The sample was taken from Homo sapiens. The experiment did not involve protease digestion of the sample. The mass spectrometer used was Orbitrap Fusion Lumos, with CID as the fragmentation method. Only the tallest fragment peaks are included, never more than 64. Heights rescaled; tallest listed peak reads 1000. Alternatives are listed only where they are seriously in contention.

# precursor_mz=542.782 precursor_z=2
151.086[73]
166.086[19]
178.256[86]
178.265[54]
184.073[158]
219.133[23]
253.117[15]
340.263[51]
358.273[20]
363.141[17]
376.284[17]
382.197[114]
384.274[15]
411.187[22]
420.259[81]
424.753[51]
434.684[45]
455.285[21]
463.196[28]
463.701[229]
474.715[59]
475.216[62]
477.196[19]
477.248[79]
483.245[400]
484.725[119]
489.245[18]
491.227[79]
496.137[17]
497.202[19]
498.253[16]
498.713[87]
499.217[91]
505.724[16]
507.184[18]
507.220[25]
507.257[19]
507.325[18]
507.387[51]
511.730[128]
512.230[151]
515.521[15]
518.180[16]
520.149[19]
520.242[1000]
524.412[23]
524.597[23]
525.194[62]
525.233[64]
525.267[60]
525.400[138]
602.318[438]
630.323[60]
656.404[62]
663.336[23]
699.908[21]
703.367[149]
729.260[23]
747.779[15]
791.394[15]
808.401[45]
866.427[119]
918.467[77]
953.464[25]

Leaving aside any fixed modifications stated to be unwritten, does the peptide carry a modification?
No modifications to list.

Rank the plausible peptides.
{"IYPDITYSL": "99%"}

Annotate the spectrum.
y2: 219.133
y3: 382.197
y4: 483.245
y7: 808.401
b5: 602.318
b6: 703.367
b7: 866.427
b8: 953.464

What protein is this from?
Neuronal acetylcholine receptor subunit alpha-3 (CHRNA3, P32297), residues 227 to 235.

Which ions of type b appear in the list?
b5, b6, b7 and b8.